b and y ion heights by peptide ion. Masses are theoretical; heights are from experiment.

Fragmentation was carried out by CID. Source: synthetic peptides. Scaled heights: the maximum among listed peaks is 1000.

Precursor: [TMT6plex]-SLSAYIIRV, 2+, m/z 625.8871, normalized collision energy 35
317.202, 111 [b1]
430.286, 111 [b2]
517.318, 56 [b3]
567.348, 1000 [b8++]
588.355, 167 [b4]
663.419, 56 [y5]
734.456, 56 [y6]
751.419, 389 [b5]
821.488, 167 [y7]
864.503, 444 [b6]
934.572, 167 [y8]
977.587, 167 [b7]

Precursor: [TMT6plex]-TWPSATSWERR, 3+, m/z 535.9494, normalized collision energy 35
175.119, 200 [y1]
230.635, 90 [y3++]
323.675, 80 [y4++]
331.218, 190 [b1]
367.191, 80 [y5++]
417.714, 130 [y6++]
453.233, 60 [y7++]
460.263, 60 [y3]
496.749, 10 [y8++]
517.297, 450 [b2]
545.275, 120 [y9++]
614.350, 20 [b3]
638.314, 230 [y10++]
646.342, 60 [y4]
701.382, 190 [b4]
716.365, 1000 [b10++]
733.374, 60 [y5]
772.419, 230 [b5]
834.422, 30 [y6]
873.467, 70 [b6]
960.499, 70 [b7]
992.491, 10 [y8]
1146.578, 10 [b8]
1275.621, 460 [y10]

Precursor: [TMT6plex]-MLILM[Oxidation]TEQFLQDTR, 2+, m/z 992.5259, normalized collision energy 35
361.211, 400 [b1]
474.295, 800 [b2]
587.379, 1000 [b3]
700.463, 800 [b4]
779.405, 200 [y6]
847.498, 200 [b5]
907.463, 600 [y7]
1036.506, 200 [y8]
1077.589, 400 [b7]
1137.553, 600 [y9]
1284.589, 200 [y10]
1397.673, 600 [y11]
1708.885, 600 [b12]

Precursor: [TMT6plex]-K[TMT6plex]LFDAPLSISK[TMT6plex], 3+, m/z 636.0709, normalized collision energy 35
294.218, 20 [b1++]
350.760, 30 [b2++]
376.276, 60 [y1]
424.294, 50 [b3++]
437.284, 40 [y6++]
463.308, 270 [y2]
481.807, 1000 [b4++]
517.326, 240 [b5++]
565.852, 120 [b6++]
576.392, 120 [y3]
587.428, 10 [b1]
622.394, 160 [b7++]
663.424, 230 [y4]
665.910, 210 [b8++]
700.512, 10 [b2]
722.452, 70 [b9++]
765.968, 70 [b10++]
776.508, 70 [y5]
873.561, 170 [y6]
944.598, 280 [y7]
962.608, 60 [b4]
1033.645, 80 [b5]
1059.625, 20 [y8]

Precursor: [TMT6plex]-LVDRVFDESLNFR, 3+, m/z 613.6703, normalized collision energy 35
175.119, 10 [y1]
322.187, 20 [y2]
343.254, 80 [b1]
357.229, 130 [b4++]
406.763, 20 [b5++]
436.230, 40 [y3]
442.323, 60 [b2]
480.297, 50 [b6++]
537.811, 1000 [b7++]
549.314, 50 [y4]
557.350, 330 [b3]
563.780, 10 [y9++]
602.332, 220 [b8++]
636.346, 270 [y5]
641.831, 490 [y10++]
645.848, 160 [b9++]
699.344, 20 [y11++]
702.390, 80 [b10++]
748.878, 100 [y12++]
759.412, 510 [b11++]
765.389, 710 [y6]
832.946, 190 [b12++]
880.416, 130 [y7]
1027.484, 60 [y8]
1126.553, 60 [y9]

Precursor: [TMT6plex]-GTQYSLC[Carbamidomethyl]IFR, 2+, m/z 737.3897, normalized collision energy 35
287.192, 170 [b1]
322.187, 90 [y2]
388.239, 240 [b2]
435.271, 120 [y3]
516.298, 650 [b3]
594.298, 20 [y9++]
595.302, 250 [y4]
679.361, 730 [b4]
766.393, 550 [b5]
795.418, 540 [y6]
879.477, 660 [b6]
958.482, 620 [y7]
1039.508, 1000 [b7]
1086.540, 390 [y8]
1152.592, 820 [b8]
1187.588, 360 [y9]
1299.661, 730 [b9]

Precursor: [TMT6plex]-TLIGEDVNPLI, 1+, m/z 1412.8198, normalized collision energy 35
444.302, 40 [b2]
557.386, 100 [b3]
614.407, 30 [b4]
743.450, 110 [b5]
856.441, 10 [y8]
858.477, 510 [b6]
957.545, 350 [b7]
1071.588, 1000 [b8]
1082.609, 20 [y10]
1168.641, 90 [b9]
1281.725, 320 [b10]

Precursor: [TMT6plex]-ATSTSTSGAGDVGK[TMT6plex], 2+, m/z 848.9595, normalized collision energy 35
301.207, 60 [b1]
376.276, 130 [y1]
402.255, 70 [b2]
433.297, 230 [y2]
489.287, 120 [b3]
532.366, 890 [y3]
590.335, 110 [b4]
604.820, 20 [y11++]
647.393, 60 [y4]
648.336, 30 [y12++]
677.367, 150 [b5]
698.859, 40 [y13++]
704.414, 190 [y5]
775.451, 110 [y6]
778.414, 160 [b6]
832.473, 250 [y7]
865.446, 190 [b7]
919.505, 270 [y8]
922.468, 80 [b8]
993.505, 190 [b9]
1020.552, 160 [y9]
1050.526, 60 [b10]
1107.584, 240 [y10]
1165.553, 1000 [b11]
1208.632, 90 [y11]
1264.622, 170 [b12]
1295.664, 120 [y12]
1321.643, 120 [b13]
1396.712, 150 [y13]